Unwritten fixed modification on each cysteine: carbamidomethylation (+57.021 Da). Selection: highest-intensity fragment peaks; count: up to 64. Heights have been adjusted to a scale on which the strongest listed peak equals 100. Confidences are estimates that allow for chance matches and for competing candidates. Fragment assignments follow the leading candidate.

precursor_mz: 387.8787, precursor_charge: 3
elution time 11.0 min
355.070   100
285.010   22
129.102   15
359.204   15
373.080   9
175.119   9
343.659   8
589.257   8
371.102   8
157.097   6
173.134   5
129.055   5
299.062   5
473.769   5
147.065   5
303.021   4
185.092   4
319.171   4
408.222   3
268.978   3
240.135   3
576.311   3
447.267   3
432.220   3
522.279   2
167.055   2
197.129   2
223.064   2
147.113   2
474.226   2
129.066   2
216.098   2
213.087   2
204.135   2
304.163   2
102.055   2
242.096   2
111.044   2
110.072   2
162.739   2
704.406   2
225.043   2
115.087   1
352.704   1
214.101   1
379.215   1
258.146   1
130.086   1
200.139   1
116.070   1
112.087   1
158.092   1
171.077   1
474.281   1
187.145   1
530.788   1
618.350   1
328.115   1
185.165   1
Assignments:
| m/z | ion |
|---|---|
| 175.119 | y1 +R |
| 319.171 | y3 +GS |
| 447.267 | y4 +K |
| 576.311 | y5 +E |
| 704.406 | y6 +K |
| 352.704 | y6^2 |
| 473.769 | y8^2 +LE |
| 530.788 | y9^2 +N |
| 216.098 | b2 +TN |
| 158.092 | y1-17 |
| 408.222 | y7-18^2 |
| 522.279 | y9-17^2 |
| 102.055 | immonium E |
| 112.087 | immonium R-17 |
Possible identities:
1. TNLEKEKGSR, probability 0.90
Elemental formula: C47H84N16O18
Monoisotopic mass: 1160.6149 Da
Mass error: -0.6 ppm
Share of listed intensity explained: 12%
Protein match: Ribosomal RNA processing protein 1 homolog B (RRP1B, Q14684)
Species: Homo sapiens
Neutral mass: 1160.614 Da

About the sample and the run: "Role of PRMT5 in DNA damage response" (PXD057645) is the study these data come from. The material is from Homo sapiens. The proteins underwent trypsin digestion. These are HCD spectra acquired on Orbitrap Exploris 240.